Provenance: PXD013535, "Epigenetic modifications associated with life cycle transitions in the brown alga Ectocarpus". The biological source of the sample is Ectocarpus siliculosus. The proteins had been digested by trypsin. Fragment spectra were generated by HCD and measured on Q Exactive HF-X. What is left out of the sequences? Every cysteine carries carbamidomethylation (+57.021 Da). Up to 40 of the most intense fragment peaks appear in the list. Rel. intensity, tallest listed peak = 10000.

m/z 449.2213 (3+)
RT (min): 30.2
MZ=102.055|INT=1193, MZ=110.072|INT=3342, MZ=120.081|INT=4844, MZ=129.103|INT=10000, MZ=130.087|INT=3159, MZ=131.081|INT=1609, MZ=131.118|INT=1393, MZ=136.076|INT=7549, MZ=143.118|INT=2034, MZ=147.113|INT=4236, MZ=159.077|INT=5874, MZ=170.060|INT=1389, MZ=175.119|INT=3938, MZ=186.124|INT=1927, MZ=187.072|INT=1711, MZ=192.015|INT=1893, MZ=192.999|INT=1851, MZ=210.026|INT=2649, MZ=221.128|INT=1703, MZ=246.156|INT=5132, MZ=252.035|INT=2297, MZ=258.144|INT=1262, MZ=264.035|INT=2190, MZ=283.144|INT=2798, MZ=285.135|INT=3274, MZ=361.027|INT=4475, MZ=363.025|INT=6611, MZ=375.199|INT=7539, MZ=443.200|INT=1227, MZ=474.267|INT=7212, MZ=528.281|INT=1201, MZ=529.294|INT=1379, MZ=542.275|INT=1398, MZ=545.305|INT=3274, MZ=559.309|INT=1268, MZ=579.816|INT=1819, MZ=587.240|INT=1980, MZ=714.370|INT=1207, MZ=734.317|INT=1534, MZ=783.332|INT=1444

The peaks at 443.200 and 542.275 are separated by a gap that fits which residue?
A residue mass of 99.068, that of valine (V), matches the observed gap of 99.075.

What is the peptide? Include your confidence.
FHSAVDGSAVEAR (99%)

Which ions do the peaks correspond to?
y3+ at 375.199, y4+ at 474.267, y2+ at 246.156, imm. F at 120.081, y1+ at 175.119, imm. H at 110.072, b2+ at 285.135, y5+ at 545.305, b5+ at 542.275, int. SAV at 258.144, b4+ at 443.200, y5-NH3+ at 528.281, imm. E at 102.055

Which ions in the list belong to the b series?
b2, b4 and b5.

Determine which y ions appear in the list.
y1, y2, y3, y4 and y5.

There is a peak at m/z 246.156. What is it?
The annotation at m/z 246.156 is y2+, which stands for the last 2 residues (AR), charge 1+.